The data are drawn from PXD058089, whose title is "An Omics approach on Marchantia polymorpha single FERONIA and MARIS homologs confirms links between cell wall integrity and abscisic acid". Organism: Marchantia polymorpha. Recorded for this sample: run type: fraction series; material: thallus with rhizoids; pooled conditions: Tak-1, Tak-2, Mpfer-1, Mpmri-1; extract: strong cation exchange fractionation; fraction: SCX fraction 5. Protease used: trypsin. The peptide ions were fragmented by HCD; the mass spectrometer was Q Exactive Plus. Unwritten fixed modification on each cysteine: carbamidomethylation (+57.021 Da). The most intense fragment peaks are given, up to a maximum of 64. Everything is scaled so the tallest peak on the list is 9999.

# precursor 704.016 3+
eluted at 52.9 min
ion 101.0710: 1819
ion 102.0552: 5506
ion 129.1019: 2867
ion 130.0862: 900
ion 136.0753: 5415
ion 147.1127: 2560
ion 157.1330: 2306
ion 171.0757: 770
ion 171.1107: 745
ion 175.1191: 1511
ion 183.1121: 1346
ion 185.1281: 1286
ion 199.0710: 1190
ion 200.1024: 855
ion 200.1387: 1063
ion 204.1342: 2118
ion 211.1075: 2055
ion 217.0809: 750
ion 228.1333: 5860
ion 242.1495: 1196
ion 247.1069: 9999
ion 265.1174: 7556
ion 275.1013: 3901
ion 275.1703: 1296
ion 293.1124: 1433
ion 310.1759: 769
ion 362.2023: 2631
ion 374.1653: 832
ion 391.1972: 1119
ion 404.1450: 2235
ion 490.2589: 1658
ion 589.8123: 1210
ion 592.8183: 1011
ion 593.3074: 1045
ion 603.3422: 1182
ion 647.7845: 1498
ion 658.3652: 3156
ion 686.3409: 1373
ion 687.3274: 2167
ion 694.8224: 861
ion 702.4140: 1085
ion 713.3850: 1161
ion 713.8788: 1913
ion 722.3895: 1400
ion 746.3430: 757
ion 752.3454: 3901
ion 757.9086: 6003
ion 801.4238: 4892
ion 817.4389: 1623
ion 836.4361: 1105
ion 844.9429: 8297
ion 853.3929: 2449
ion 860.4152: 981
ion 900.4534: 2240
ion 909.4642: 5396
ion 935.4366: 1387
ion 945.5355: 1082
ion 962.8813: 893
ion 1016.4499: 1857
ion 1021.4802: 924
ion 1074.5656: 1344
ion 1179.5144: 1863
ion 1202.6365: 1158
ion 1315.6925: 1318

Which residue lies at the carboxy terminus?
The residue is lysine (K).

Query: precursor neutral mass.
It is 2109.026 Da, since (m/z − 1.00728) × 3 gives that value.

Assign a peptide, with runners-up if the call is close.
EYESSAQLQEKDVIQSAGK (prob. 0.99)

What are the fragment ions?
y1 (147.11) | y2 (204.13) | y3 (275.17) | y4 (362.20) | y5 (490.26) | y6 (603.34) | y7 (702.41) | y8 (817.44) | y9 (945.54) | y10 (1074.57) | y11 (1202.64) | y12^2 (658.37) | y13^2 (722.39) | y14^2 (757.91) | y15^2 (801.42) | y16^2 (844.94) | y17^2 (909.46) | b2 (293.11) | y1-18 (129.10) | y1-17 (130.09) | y11-18^2 (592.82) | y11-17^2 (593.31) | y13-18^2 (713.39) | y13-17^2 (713.88) | y16-17^2 (836.44) | y17-18^2 (900.45) | b2-18 (275.10) | b3-18 (404.15) | a1 (102.06) | a2 (265.12) | internal-ES-18 (199.07) | internal-AQ (200.10) | internal-ES (217.08) | internal-QL (242.15) | internal-SSAQ (374.17) | immonium Q (101.07) | immonium Y (136.08)
Likely interfering peptide: LNYYTPDYETK (2+, m/z 703.83): b2 (228.13) | b3 (391.20) | y6 (752.35) | y7 (853.39) | y8 (1016.45) | y9 (1179.51)